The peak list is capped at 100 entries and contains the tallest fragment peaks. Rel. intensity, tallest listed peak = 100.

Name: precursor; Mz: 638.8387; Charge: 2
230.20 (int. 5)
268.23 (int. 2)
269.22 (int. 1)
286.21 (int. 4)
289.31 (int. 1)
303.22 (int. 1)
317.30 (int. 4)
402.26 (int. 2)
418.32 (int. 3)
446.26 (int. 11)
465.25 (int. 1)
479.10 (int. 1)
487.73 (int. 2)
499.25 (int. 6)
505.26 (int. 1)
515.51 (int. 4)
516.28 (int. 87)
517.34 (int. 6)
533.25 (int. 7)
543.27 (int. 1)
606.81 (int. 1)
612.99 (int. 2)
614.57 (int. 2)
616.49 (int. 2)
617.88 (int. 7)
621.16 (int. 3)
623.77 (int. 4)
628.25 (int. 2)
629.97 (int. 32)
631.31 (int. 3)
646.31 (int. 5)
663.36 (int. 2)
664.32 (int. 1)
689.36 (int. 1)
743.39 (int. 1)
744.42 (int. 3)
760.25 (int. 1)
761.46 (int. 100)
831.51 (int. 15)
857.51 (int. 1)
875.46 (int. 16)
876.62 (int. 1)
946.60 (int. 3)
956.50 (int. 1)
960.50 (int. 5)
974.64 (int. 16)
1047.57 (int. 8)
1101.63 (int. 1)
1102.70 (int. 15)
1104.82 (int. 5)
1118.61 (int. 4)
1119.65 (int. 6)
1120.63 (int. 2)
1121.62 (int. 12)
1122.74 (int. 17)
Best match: (+229.16)-SESLDNVQR [almost certain]
Monoisotopic mass: 1275.6622 Da
Share of listed intensity explained: 76%
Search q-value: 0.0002
Stretches of unproven order: none
Fragment assignments:
303.22,y2
402.26,y3
516.28,y4
631.31,y5
744.42,y6
831.51,y7
960.50,y8
317.30,b1
446.26,b2
533.25,b3
646.31,b4
761.46,b5
875.46,b6
974.64,b7
1102.70,b8
286.21,y2-NH3
499.25,y4-NH3
418.32,a2
946.60,a7
629.97,prec-H2O^2
517.34,y4 13C
876.62,b6 13C

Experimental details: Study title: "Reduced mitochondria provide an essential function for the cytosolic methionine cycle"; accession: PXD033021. Source species: Paratrimastix pyriformis. Sample conditions: material: cells; tmt channels: differential centrifugation subcellular fractions (LOPIT). The digestion used trypsin. Instrument used: Orbitrap Fusion. Fragmentation used: CID. Fragment tolerance: 0.5 m/z.